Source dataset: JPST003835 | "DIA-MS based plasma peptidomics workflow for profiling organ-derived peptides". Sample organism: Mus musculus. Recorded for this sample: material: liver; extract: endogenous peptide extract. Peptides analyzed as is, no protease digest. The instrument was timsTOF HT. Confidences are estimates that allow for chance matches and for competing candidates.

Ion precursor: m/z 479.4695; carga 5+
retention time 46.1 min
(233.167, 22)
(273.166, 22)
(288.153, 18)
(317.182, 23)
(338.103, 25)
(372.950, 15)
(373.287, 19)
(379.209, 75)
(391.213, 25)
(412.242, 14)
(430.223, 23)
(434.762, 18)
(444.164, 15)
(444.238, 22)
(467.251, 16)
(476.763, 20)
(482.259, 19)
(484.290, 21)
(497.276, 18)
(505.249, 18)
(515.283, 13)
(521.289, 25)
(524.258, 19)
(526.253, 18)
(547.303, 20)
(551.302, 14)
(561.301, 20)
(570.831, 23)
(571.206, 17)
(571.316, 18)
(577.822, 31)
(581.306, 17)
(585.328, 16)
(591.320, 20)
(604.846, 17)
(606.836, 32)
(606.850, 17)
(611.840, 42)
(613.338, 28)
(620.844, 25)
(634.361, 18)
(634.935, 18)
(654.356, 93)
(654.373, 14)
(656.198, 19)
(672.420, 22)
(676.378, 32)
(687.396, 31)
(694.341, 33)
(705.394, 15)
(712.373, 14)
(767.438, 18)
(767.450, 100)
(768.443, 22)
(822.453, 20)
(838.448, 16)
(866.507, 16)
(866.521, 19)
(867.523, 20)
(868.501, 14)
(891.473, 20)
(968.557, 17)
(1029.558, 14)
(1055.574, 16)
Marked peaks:
288.153: VST internal
317.182: TSK internal
379.209: b4
484.290: y8(2+)
611.840: b12-H2O(2+)
620.844: b12(2+)
654.356: y5
694.341: b7
767.438: y6
822.453: b8
866.507: y7
Shortlist:
- AVHASLDKFLASVSTVLTSKYR | toss-up
- AVHASLDKFIASVSTVLTSKYR | toss-up
The I/L forms fit the peaks equally well.
Neutral mass: 2392.311 Da